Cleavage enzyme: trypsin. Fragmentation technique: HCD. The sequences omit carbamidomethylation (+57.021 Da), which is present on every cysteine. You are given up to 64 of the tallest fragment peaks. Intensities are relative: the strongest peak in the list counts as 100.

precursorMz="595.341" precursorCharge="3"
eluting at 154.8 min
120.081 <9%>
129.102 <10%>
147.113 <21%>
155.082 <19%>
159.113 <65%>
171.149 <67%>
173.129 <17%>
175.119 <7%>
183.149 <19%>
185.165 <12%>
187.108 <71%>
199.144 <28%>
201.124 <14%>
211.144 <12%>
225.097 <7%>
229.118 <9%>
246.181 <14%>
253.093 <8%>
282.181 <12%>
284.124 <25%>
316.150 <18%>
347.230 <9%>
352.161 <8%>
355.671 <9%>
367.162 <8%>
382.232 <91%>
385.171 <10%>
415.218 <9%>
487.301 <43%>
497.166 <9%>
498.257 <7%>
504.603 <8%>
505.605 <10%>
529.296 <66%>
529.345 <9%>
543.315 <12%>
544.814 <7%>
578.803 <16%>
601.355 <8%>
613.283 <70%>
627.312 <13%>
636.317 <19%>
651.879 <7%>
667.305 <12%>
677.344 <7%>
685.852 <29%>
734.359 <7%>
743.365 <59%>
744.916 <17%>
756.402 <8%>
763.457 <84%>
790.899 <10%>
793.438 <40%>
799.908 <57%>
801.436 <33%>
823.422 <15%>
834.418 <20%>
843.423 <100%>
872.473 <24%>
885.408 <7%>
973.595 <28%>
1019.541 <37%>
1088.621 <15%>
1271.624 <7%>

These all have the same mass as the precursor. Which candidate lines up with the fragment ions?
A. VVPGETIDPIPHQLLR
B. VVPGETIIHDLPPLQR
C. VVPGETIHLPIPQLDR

A = VVPGETIDPIPHQLLR.

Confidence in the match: very high
Peak labels:
- 171.149: a_2
- 175.119: y_1
- 199.144: b_2
- 284.124: internal-PGE
- 382.232: y_6^2
- 385.171: internal-PGET
- 487.301: y_8^2
- 498.257: internal-PGETI
- 529.296: y_14^3
- 529.345: y_4
- 544.814: y_9^2
- 601.355: y_10^2
- 613.283: internal-PGETID
- 651.879: y_11^2
- 744.916: y_13^2
- 763.457: y_6
- 793.438: y_14^2
- 973.595: y_8
- 1088.621: y_9